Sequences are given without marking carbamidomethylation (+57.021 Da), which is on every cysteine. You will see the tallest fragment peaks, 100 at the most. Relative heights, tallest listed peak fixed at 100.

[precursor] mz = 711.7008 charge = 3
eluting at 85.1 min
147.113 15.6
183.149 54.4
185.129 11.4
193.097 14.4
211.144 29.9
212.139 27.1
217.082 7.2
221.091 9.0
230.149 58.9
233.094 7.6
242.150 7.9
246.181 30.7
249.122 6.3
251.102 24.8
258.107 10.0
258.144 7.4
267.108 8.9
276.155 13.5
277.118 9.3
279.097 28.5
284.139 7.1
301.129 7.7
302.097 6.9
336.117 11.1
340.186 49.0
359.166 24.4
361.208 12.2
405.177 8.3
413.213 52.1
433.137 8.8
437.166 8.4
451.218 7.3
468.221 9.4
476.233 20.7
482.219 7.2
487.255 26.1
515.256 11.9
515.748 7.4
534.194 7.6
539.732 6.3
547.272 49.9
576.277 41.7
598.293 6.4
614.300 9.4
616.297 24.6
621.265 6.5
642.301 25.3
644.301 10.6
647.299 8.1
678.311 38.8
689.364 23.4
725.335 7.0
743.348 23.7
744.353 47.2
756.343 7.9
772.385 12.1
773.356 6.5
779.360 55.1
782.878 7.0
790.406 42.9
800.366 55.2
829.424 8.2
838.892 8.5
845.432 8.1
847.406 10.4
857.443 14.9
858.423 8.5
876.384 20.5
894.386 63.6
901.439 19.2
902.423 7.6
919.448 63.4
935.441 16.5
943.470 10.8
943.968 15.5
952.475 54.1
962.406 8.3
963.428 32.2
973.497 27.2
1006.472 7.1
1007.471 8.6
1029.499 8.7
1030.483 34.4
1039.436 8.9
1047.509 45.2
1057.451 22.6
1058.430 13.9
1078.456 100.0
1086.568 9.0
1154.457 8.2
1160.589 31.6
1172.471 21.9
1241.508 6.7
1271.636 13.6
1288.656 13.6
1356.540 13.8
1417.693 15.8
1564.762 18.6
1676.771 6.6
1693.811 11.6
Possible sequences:
1. TKPIEFEQLQETLYHEK (very strong, 99%)
PTMs: none | Monoisotopic mass: 2132.0790 Da | Mass error: +0.7 ppm | Matched intensity: 45% | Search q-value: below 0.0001 | Protein: Processing protease (BATR1942_06235, A0ABM5LWW2) | Residues: 2-18 | Precursor neutral mass: 2132.081 Da
Matched peaks: 919.448 y7, 230.149 b2, 952.475 y15++, 413.213 y3, 340.186 internal PIE, 744.353 internal PIEFEQ, 1047.509 y8, 790.406 y6, 576.277 y4, 1030.483 y8-NH3, 1160.589 y9, 973.497 b8, 212.139 b2-H2O, 487.255 b8++, 616.297 internal PIEFE, 689.364 y5, 901.439 y7-H2O, 1564.762 y12, 1417.693 y11, 147.113 y1, 943.968 y15-NH3++, 1288.656 y10, 1271.636 y10-NH3, 276.155 y2, 515.256 y8-H2O++, 1693.811 y13, 943.470 y15-H2O++, 847.406 y13++, 1029.499 y8-H2O, 838.892 y13-NH3++, 405.177 internal FEQ, 845.432 b7, 902.423 y7-NH3, 515.748 y8-NH3++, 258.144 y2-H2O, 451.218 y7-H2O++, 782.878 y12++, 1676.771 y13-NH3
Likely also present: SDRPWTGYDYDTMADDVK, 3+, precursor 712.31. Ions: 246.181 y2, 359.166 b3, 361.208 y3, 476.233 y4, 547.272 y5, 642.301 b5, 678.311 y6, 743.348 b6, 779.360 y7, 800.366 b7, 894.386 y8, 963.428 b8, 1057.451 y9, 1078.456 b9, 1172.471 y10, 1356.540 b11

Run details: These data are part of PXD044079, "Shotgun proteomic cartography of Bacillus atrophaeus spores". The sample was prepared from Bacillus atrophaeus ATCC 9372. Conditions of this sample: strain: ATCC 9372; material: spores; extract: SDS-PAGE single band, trypsin digest. Proteins were proteolysed with trypsin. Mass spectrometer used: Q Exactive HF.